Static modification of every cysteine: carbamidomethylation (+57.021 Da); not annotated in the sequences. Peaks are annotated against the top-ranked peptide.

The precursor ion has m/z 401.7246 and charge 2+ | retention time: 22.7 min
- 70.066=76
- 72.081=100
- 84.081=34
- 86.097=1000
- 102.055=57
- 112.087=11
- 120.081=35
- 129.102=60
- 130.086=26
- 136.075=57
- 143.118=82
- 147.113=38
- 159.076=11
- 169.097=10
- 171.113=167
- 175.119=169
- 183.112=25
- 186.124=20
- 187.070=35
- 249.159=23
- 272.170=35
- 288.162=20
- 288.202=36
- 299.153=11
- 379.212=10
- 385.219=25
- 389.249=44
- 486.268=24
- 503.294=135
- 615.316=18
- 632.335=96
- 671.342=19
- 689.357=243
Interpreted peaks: 86.097 [immonium L/I] | 102.055 [immonium E] | 112.087 [immonium R-NH3] | 143.118 [a2] | 159.076 [int(GE-CO)] | 171.113 [b2] | 175.119 [y1] | 187.070 [int(GE)] | 288.202 [y2] | 389.249 [y3] | 486.268 [y4-NH3] | 503.294 [y4] | 632.335 [y5] | 671.342 [y6-H2O] | 689.357 [y6]
Putative peptide: LGENTLR
Posterior probability: 0.99
Other candidates: -
PTMs: none; Elemental formula: C33H59N11O12; Precursor mass error: +0.2 ppm; Explained intensity: 77%; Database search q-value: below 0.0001; Protein match: RRM domain-containing protein (A0A7M7Q6E7); Taxon: Nasonia vitripennis

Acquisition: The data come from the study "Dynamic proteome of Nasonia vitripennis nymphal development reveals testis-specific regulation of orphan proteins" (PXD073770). organism=Nasonia vitripennis. The protein sample was treated with trypsin for digestion. Acquisition was done on Q Exactive HF.